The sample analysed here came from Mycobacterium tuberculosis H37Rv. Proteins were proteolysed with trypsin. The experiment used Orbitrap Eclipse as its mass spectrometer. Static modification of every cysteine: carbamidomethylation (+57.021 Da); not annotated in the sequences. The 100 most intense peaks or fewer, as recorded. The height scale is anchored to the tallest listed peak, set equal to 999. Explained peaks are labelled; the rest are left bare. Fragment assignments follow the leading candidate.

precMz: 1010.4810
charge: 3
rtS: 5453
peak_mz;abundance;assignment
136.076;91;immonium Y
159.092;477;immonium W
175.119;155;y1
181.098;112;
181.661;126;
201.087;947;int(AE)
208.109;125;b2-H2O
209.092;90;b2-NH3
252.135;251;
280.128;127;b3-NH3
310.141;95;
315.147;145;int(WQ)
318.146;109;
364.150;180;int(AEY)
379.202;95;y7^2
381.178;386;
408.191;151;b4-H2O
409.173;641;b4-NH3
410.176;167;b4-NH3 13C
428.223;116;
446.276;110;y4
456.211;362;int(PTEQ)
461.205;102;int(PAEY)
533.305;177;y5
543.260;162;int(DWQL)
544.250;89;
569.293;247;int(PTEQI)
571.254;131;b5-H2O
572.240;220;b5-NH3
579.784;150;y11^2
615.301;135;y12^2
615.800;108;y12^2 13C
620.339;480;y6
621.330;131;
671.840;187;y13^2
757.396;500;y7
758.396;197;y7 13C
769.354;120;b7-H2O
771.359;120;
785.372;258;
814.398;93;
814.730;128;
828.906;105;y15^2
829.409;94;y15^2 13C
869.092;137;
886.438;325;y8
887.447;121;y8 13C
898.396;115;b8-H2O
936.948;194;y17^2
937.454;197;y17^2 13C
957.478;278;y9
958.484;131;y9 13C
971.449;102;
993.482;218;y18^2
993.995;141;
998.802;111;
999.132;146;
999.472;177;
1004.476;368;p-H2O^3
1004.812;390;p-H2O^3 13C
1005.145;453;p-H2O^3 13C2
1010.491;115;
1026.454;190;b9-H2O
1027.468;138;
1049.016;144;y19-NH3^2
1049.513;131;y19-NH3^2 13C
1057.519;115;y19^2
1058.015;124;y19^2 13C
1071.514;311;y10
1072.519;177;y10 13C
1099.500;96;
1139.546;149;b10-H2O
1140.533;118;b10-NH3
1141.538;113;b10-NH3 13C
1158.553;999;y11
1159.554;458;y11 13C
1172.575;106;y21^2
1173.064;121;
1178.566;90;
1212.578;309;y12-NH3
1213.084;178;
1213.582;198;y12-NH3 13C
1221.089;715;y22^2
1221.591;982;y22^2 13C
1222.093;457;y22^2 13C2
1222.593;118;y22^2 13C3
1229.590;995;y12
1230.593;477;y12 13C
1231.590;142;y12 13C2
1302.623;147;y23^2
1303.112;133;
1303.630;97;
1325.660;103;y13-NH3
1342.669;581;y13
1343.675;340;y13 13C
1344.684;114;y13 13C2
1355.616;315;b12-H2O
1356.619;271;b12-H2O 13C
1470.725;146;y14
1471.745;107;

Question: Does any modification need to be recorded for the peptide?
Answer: No modifications to list.

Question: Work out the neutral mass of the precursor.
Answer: Neutral mass = 3 × (m/z − 1.00728) = 3028.421 Da.

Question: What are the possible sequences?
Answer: {"QPAEYPTEQITDWQLASNAEHSSTGLR": 0.99}

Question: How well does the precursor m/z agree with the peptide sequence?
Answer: Error +1.6 ppm vs. calculated m/z 1010.4794.

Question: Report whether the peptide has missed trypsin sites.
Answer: No, none.